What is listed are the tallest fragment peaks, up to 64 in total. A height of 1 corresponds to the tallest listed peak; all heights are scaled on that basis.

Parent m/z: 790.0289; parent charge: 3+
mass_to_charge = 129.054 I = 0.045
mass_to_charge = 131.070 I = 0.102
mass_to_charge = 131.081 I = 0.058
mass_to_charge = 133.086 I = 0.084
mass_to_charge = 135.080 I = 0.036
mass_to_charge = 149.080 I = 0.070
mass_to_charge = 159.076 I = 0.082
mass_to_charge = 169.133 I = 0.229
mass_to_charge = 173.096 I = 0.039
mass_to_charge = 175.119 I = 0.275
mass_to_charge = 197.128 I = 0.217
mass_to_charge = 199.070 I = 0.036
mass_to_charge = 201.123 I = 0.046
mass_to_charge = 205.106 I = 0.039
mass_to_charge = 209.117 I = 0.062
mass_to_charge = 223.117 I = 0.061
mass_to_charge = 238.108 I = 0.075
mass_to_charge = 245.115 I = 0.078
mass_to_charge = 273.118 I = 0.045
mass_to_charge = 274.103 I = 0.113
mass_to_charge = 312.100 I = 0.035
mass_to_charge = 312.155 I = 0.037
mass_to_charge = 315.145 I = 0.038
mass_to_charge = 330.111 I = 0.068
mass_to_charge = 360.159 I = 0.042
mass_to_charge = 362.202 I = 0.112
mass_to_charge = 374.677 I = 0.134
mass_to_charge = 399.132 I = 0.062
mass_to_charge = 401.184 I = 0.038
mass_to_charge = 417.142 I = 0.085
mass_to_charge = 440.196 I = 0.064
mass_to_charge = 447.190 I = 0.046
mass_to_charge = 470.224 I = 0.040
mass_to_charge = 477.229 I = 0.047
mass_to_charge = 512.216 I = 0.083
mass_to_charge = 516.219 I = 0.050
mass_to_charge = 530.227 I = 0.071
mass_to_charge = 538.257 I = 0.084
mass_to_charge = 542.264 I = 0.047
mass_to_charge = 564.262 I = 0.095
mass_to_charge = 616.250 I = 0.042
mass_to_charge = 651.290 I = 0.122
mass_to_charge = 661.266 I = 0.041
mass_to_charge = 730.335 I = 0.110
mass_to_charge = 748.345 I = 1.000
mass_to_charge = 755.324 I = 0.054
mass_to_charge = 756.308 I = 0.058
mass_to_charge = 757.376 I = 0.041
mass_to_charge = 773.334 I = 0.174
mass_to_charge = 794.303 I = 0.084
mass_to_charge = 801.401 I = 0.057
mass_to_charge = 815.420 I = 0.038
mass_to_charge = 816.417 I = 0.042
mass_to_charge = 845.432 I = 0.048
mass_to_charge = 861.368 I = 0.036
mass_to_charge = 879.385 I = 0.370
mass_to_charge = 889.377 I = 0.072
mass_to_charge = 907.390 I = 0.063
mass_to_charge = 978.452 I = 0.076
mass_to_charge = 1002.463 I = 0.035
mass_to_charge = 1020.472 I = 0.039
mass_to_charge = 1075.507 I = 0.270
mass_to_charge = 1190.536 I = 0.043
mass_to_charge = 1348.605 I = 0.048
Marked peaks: 362.20 y4, 477.23 y5 +D, 564.26 y6 +S, 651.29 y7 +S, 748.35 y8 +P, 374.68 y8^2, 879.39 y9 +M, 440.20 y9^2, 978.45 y10 +V, 1075.51 y11 +P, 538.26 y11^2, 1190.54 y12 +D, 1348.61 y14 +SA, 794.30 b7, 907.39 b8 +L, 1020.47 b9 +I, 201.12 y2-17, 730.34 y8-18, 861.37 y9-18, 199.07 b2-18, 330.11 b3-18, 417.14 b4-18, 530.23 b5-18, 661.27 b6-18, 889.38 b8-18, 1002.46 b9-18, 131.08 SA-28 internal, 159.08 SA internal, 169.13 PV-28 internal, 197.13 PV internal, 274.10 SAD internal, 312.16 DPV internal, 360.16 LMD internal, 447.19 SLMD internal
Call: ESMSLMDLISADPVMPSSDGSAK
Conf.: 0.99
Formula: C97H162N24O38S3
Bonds covered: 12 of 22
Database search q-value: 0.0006
Taxon: Marchantia polymorpha

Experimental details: The biological source of the sample is Marchantia polymorpha. Digestion of the proteins employed trypsin. Note that the data were acquired on Orbitrap Exploris 480 with HCD fragmentation.